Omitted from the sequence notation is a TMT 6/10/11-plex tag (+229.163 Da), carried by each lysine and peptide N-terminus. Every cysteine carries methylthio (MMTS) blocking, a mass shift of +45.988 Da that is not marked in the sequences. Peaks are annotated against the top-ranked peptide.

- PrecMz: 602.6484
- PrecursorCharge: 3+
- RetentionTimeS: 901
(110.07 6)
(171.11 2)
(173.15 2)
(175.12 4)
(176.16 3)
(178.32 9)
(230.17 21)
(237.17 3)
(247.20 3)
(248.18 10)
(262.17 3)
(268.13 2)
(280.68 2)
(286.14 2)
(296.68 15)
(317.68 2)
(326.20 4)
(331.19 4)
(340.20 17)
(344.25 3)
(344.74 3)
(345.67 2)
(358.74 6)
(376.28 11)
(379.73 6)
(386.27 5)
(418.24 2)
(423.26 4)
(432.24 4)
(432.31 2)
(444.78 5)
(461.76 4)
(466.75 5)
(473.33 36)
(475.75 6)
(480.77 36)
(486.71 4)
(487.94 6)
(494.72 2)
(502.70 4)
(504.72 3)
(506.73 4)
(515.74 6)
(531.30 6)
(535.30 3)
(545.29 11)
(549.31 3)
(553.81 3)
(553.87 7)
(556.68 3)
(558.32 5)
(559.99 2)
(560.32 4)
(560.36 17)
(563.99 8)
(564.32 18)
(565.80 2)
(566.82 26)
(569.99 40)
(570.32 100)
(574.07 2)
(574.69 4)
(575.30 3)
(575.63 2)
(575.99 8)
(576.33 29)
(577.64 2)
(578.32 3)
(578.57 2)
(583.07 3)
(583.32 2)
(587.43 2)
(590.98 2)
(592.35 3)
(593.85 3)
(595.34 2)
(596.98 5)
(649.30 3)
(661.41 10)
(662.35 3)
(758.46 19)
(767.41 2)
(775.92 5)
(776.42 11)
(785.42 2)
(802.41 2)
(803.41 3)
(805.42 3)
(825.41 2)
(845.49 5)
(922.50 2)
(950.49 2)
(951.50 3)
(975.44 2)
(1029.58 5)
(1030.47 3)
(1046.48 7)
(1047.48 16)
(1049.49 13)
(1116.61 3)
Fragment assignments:
376.28  y1 +K
473.33  y2 +P
237.17  y2^2+
560.36  y3 +S
280.68  y3^2+
661.41  y4 +T
758.46  y5 +P
379.73  y5^2+
845.49  y6 +S
1029.58  y8 +PS
1116.61  y9 +S
386.27  b1 +R
262.17  b2^2+ +H
345.67  b3^2+ +S(ph)
592.35  b3-98
296.68  b3-98^2+
340.20  b4-98^2+
432.24  b6-98^2+
950.49  b7-98
1030.47  b7-18
475.75  b7-98^2+
515.74  b7-18^2+
569.99  p-98^3+
268.13  int SPT-18
286.14  int SPT
110.07  immonium H
230.17  tag ion
951.50  b7-98 13C
Top candidate: RHS(ph)SPSSPTSPK (prob. 0.98)
Modified residues: phosphorylation on S3 | Molecular formula: C68[13C]8H127N20[15N]2O26P | Calculated mass: 1804.9239 Da | Matched intensity: 34% | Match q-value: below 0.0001 | Protein: Cyclin-dependent kinase 14 (Cdk14, O35495) | Location: 117-128 | Organism: Mus musculus

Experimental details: Organism: Mus musculus. Experimental condition: strain: C57BL/6J; material: quadriceps muscle; extract: TiO2 phosphopeptide enrichment (acetyl-lysine flow-through); sex: female; mixed groups: young, aged, aged + Corylin, pooled reference. enzyme=trypsin. MS/MS acquired on Orbitrap Fusion Lumos.